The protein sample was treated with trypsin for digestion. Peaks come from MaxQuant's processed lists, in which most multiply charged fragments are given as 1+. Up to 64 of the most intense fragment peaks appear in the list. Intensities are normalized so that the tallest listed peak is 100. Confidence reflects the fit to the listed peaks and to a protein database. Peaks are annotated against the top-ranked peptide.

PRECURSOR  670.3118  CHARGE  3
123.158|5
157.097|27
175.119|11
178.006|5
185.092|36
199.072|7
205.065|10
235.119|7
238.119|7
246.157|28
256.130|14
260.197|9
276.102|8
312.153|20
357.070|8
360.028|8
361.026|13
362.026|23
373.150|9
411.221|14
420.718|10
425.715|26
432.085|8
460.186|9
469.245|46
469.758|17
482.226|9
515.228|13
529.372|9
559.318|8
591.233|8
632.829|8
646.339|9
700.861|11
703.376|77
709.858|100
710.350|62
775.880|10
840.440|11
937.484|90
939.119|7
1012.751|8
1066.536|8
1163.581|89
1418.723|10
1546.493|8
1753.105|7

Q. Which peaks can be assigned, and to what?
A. y1 at 175.119, y2 at 246.157, y5 at 559.318, y6 at 646.339, y7 at 703.376, y8 at 840.440, y8^2 at 420.718, y9 at 937.484, y9^2 at 469.245, y10 at 1066.536, y11 at 1163.581, y12^2 at 632.829, y14 at 1418.723, y14^2 at 709.858, b2 at 185.092, b3 at 256.130, b5 at 460.186, b6 at 591.233, y14-H2O^2 at 700.861, b3-H2O at 238.119, a2 at 157.097, GM(+15.99) internal at 205.065, PH internal at 235.119, AGM(+15.99) internal at 276.102, PGTPE internal at 482.226

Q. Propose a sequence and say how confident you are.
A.
1. SPAGM(+15.99)MPGTPEPHGSLAEAR (prob. 85%)
2. SPAGMM(+15.99)PGTPEPHGSLAEAR (prob. 10%)
Positional isomers that this scan does not fully resolve.